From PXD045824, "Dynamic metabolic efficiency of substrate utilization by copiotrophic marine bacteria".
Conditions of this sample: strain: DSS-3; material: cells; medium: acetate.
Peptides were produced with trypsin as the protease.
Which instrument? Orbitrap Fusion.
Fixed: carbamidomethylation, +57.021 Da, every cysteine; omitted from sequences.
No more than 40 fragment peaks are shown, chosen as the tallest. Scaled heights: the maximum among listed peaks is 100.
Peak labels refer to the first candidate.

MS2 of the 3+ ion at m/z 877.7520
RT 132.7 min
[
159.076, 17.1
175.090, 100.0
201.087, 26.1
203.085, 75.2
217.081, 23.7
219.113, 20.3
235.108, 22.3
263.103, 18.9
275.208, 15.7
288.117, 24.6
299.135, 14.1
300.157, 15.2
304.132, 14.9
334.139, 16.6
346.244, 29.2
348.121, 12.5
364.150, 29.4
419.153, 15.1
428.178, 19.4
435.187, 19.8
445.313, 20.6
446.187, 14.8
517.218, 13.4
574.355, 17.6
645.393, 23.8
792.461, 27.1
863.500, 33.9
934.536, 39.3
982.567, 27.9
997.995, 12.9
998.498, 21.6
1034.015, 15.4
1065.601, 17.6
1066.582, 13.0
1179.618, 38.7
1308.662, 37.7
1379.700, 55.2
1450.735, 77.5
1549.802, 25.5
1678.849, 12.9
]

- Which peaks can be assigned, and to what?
  175.090 is a(2); 1450.735 is y(14); 203.085 is b(2); 1379.700 is y(13); 934.536 is y(9); 1179.618 is y(11); 1308.662 is y(12); 863.500 is y(8); 364.150 is int TDF; 346.244 is y(3); 792.461 is y(7); 201.087 is int AE; 1549.802 is y(15); 288.117 is int SAE; 645.393 is y(6); 217.081 is int TD; 235.108 is int DF-CO; 998.498 is y(20)++ M+1; 445.313 is y(4); 219.113 is int FA; 435.187 is int TDFA; 263.103 is int DF; 574.355 is y(5); 159.076 is int AS; 334.139 is int DFA; 275.208 is y(2); 300.157 is int AEV; 304.132 is b(3); 1678.849 is y(16); 997.995 is y(20)++; 348.121 is int MTD

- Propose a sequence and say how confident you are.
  {"AMTDFASASAEVAAENMAAFAEVAKK": "99%"}

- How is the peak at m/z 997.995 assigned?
  mz=997.995; ion=y(20)++; description=the last 20 residues (SASAEVAAENMAAFAEVAKK), charge 2+

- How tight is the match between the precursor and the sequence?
  The calculated m/z comes out at 877.7525, for an error of -0.6 ppm.

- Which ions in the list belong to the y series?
  y2, y3, y4, y5, y6, y7, y8, y9, y11, y12, y13, y14, y15, y16 and y20.